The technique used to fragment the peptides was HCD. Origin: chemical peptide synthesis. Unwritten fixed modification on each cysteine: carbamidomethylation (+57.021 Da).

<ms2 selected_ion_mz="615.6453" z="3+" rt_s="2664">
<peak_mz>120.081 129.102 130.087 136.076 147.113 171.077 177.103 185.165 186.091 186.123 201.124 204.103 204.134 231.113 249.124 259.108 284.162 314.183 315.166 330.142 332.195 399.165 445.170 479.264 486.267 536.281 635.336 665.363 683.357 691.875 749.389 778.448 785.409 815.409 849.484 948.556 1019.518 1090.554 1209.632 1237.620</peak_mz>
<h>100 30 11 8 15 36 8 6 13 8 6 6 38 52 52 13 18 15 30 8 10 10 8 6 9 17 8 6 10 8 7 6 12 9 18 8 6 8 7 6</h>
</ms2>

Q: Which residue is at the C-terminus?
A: K, lysine.

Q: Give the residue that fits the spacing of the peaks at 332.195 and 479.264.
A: The gap comes to 147.069. The residue that fits is phenylalanine (F), residue mass 147.068.

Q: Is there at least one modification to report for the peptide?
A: No, there is none to report.

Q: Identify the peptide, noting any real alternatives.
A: EFADLTRVETFGFQGK [0.99]

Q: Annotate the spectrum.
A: 120.081 (imm. F); 129.102 (y1-H2O); 130.087 (y1-NH3); 147.113 (y1); 186.123 (y2-H2O); 204.134 (y2); 249.124 (a2); 259.108 (b2-H2O); 314.183 (y3-H2O); 315.166 (y3-NH3); 330.142 (b3-H2O); 332.195 (y3); 445.170 (b4-H2O); 479.264 (y4); 486.267 (internal DLTR); 536.281 (y5); 635.336 (y11^2+); 683.357 (y6); 691.875 (y12^2+); 749.389 (y13^2+); 815.409 (b7-H2O)

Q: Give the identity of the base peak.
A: m/z 120.081 is labelled imm. F, which refers to the immonium ion of phenylalanine.